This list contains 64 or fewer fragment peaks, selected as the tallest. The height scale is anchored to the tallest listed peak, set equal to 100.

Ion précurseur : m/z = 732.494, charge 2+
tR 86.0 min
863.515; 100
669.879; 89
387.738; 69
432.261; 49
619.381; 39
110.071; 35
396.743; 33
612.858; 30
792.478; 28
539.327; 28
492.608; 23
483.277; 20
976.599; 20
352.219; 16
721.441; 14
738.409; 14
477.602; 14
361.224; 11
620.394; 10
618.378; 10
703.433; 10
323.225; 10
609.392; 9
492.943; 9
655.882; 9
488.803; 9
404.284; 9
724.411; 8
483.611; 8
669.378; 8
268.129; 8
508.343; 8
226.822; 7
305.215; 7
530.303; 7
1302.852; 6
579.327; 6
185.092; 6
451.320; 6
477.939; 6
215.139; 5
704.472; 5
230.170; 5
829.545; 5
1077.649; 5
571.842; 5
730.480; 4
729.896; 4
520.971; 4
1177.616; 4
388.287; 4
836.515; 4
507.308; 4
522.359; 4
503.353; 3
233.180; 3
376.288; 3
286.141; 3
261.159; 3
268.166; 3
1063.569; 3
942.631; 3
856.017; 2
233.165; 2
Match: [TMTpro]-LLQAVLAK[TMTpro]
Reliability: 0.90
Calculated monoisotopic mass: 1462.9732 Da; Matched intensity: 3%; Cleavages seen: 4 of 7; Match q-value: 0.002; Measured neutral mass: 1462.973 Da
Assignments: {"whole tag": 305.22, "y1": 451.32, "y2": 522.36, "b4": 730.48, "b5": 829.55, "b6": 942.63}

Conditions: Protease used: trypsin. Note that the instrument was Orbitrap Fusion Lumos.